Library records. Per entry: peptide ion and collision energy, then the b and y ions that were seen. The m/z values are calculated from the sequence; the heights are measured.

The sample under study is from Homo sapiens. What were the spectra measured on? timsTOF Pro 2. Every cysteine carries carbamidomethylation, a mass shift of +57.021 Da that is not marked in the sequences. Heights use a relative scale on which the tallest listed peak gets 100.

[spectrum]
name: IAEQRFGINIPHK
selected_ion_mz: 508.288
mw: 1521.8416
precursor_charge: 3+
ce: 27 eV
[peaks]
284.172 [53] y2
381.224 [76] y3
401.714 [31] b7²⁺
494.309 [57] y4
515.277 [100] b9²⁺
605.346 [73] y10²⁺
608.352 [33] y5
669.867 [85] y11²⁺
705.386 [80] y12²⁺
778.457 [47] y7
802.421 [43] b7
1029.548 [21] b9

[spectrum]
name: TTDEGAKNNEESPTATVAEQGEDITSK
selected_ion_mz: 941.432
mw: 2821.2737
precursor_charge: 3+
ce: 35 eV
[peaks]
335.193 [71] y3
448.277 [31] y4
692.346 [58] y6
749.368 [79] y7
773.883 [44] y15²⁺
817.399 [81] y16²⁺
823.861 [64] b16²⁺
873.395 [86] b17²⁺
877.426 [36] y8
908.913 [58] b18²⁺
931.412 [100] b9
973.435 [94] b19²⁺
1006.469 [44] y9
1037.464 [82] b20²⁺
1060.454 [29] b10
1077.506 [6] y10
1130.496 [58] b22²⁺
1176.574 [27] y11
1277.622 [27] y12
1295.075 [89] b25²⁺
1348.659 [15] y13

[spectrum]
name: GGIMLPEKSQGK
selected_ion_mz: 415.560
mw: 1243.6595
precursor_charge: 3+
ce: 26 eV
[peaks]
332.193 [38] y3
359.175 [27] b4
387.211 [100] y7²⁺
419.225 [46] y4
443.753 [59] y8²⁺
472.259 [39] b5
509.273 [78] y9²⁺
547.320 [48] y5
569.312 [67] b6
676.362 [63] y6
773.415 [42] y7

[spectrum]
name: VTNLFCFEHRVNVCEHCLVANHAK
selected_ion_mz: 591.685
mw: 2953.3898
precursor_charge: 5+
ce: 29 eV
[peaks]
315.166 [52] b3
376.724 [80] y7²⁺
428.250 [19] b4
469.252 [43] y4
525.269 [41] y9²⁺
540.289 [40] y5
639.357 [100] y6
652.814 [48] b10²⁺
752.441 [51] y7
825.896 [52] y14²⁺
882.418 [91] b7
912.472 [41] y8
1110.531 [45] y18²⁺
1178.573 [42] y10

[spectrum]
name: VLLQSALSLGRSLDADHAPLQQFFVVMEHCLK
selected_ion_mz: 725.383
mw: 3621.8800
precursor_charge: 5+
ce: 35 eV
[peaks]
213.160 [64] b2
409.188 [71] y6²⁺
420.228 [56] y3
454.302 [77] b4
458.723 [49] y7²⁺
508.257 [83] y8²⁺
541.334 [34] b5
557.286 [32] y4
581.791 [77] y9²⁺
669.909 [78] b13²⁺
686.329 [27] y5
719.354 [100] y11²⁺
725.456 [26] b7
727.422 [19] b14²⁺
817.370 [74] y6
888.452 [42] y14²⁺
916.438 [40] y7
923.971 [48] y15²⁺
924.502 [84] b18²⁺
992.500 [30] y16²⁺
1015.506 [13] y8
1093.600 [65] b21²⁺
1162.575 [38] y9
1231.164 [58] b23²⁺
1309.643 [21] y10
1639.901 [47] b16

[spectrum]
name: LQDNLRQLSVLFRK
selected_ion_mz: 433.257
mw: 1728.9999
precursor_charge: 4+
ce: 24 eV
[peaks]
375.237 [32] y6²⁺
450.282 [100] y3
471.220 [28] b4
491.277 [53] b8²⁺
534.793 [34] b9²⁺
563.366 [56] y4
573.859 [38] y9²⁺
630.401 [29] y10²⁺
662.435 [26] y5
687.422 [27] y11²⁺
740.405 [21] b6
744.936 [45] y12²⁺
749.467 [45] y6
868.464 [19] b7
1068.580 [8] b9

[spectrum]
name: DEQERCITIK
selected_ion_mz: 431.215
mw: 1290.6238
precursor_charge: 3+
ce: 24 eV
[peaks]
260.197 [15] y2
361.245 [65] y3
395.734 [68] y6²⁺
460.255 [100] y7²⁺
524.284 [40] y8²⁺
588.806 [88] y9²⁺
818.310 [60] b6

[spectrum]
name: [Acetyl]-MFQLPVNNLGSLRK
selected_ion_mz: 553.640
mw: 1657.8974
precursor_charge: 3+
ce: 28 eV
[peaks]
451.264 [45] y8²⁺
549.325 [80] y10²⁺
560.352 [51] y5
562.269 [44] b4
605.867 [100] y11²⁺
669.896 [62] y12²⁺
673.436 [36] y6
743.430 [43] y13²⁺
787.478 [64] y7
901.521 [30] y8
1097.643 [40] y10

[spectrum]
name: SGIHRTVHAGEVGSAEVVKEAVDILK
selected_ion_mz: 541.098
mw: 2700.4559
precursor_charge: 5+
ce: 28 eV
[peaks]
444.744 [17] b8²⁺
488.308 [8] y4
507.813 [13] y9²⁺
508.773 [12] b10²⁺
557.348 [28] y10²⁺
573.294 [100] b11²⁺
621.869 [20] y11²⁺
622.828 [14] b12²⁺
651.339 [18] b13²⁺
652.353 [21] b6
657.387 [22] y12²⁺
658.413 [9] y6
694.855 [17] b14²⁺
700.903 [29] y13²⁺
729.414 [15] y14²⁺
787.456 [13] y7
794.895 [12] b16²⁺
893.963 [12] b18²⁺
915.551 [9] y8
1014.619 [4] y9

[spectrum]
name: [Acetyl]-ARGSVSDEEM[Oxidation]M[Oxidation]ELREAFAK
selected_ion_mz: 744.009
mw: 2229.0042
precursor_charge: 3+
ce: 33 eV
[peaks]
300.659 [4] b6²⁺
365.218 [27] y3
417.745 [53] y7²⁺
436.255 [57] y4
487.215 [53] b9²⁺
513.278 [49] b5
565.298 [32] y5
600.310 [30] b6
629.302 [58] y10²⁺
693.823 [53] y11²⁺
715.337 [25] b7
721.399 [51] y6
755.313 [51] b13²⁺
758.345 [54] y12²⁺
844.380 [100] b8
859.374 [71] y14²⁺
908.908 [50] y15²⁺
933.404 [48] b16²⁺
952.424 [26] y16²⁺
973.422 [27] b9
1006.938 [44] b17²⁺
1042.457 [64] b18²⁺
1110.561 [24] y9
1120.458 [49] b10
1396.536 [31] b12